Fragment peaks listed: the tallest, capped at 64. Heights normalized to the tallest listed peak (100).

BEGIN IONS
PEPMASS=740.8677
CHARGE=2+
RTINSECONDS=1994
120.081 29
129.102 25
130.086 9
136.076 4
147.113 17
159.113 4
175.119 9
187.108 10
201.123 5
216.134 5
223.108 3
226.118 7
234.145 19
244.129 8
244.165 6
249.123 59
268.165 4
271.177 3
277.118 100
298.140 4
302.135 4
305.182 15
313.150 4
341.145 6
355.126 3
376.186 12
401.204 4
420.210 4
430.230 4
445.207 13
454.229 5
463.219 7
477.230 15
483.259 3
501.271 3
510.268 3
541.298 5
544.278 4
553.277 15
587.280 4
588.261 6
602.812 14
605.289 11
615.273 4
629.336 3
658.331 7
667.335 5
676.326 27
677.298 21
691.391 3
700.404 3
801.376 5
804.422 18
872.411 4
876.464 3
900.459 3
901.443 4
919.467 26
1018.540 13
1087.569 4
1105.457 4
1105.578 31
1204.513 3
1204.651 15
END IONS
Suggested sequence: FEVSVDKAQGDASK
Probability correct: 0.99
Modifications: none | Chemical formula: C63H101N17O24 | Theoretical neutral mass: 1479.7205 Da | Share of listed intensity explained: 68% | Protein match: Filamin-B (FLNB, O75369) | Position in protein: 343-356 | Organism: Homo sapiens | Neutral mass: 1479.721 Da | Residues whose order the peaks leave open: V5-D6
Peaks accounted for:
147.11: y1
234.15: y2
305.18: y3
420.21: y4
477.23: y5
605.29: y6
676.33: y7
804.42: y8
553.28: y11²⁺
602.81: y12²⁺
667.34: y13²⁺
277.12: b2
376.19: b3
463.22: b4
129.10: y1-H2O
130.09: y1-NH3
216.13: y2-H2O
587.28: y6-H2O
588.26: y6-NH3
901.44: y9-H2O
658.33: y13-H2O²⁺
445.21: b4-H2O
544.28: b5-H2O
249.12: a2
159.11: int. VS-CO
187.11: int. VS
244.13: int. DK
302.14: int. SVD
401.20: int. VSVD
430.23: int. SVDK
120.08: imm. F

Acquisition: Taxonomy: Homo sapiens. Conditions of this sample: clinical group: histologically normal; time: fetal; material: gut; extract: basic reversed-phase peptide fractionation; method: basic reversed-phase fractionation, LTQ Orbitrap Elite; fraction: 16. These are HCD spectra.